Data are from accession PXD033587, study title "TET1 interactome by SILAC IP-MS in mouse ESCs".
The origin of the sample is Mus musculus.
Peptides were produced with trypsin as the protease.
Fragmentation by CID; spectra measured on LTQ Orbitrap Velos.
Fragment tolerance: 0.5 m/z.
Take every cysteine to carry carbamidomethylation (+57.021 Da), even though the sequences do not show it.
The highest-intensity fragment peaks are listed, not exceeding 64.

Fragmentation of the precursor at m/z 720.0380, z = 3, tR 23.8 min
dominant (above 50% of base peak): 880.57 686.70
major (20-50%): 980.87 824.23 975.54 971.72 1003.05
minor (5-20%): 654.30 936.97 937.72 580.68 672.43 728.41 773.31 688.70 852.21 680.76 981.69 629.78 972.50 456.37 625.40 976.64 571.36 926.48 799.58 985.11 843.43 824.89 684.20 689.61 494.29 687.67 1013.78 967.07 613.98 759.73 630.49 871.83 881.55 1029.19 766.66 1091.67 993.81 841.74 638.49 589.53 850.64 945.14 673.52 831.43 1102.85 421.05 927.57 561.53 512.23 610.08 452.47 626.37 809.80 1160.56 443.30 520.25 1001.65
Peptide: TPSLITDYR[+10.0083]EYHTDTTVK[+8.0142] (99%)
Chemical formula: C82[13C]12H146N18[15N]6O33; Backbone bonds with an ion: 11 of 17; From protein: DNA topoisomerase 2-alpha (Top2a, Q01320); Protein positions: 949-966; Observed mass: 2157.092 Da; Residues whose order the peaks leave open: Y8-E10, Y11-H12, T15-K18
Matched peaks: {"456.37": "y4", "494.29": "b5-18", "512.23": "b5", "571.36": "y5", "625.40": "y10-18^2 or y15^3", "654.30": "y16^3 or y6-18", "672.43": "y6", "673.52": "y6+i", "686.70": "y17^3", "728.41": "b7", "773.31": "y12^2", "824.23": "y13^2", "852.21": "b14^2", "880.57": "y14^2", "936.97": "y15^2", "971.72": "y16-18^2", "972.50": "y8", "980.87": "y16^2", "1029.19": "y17^2"}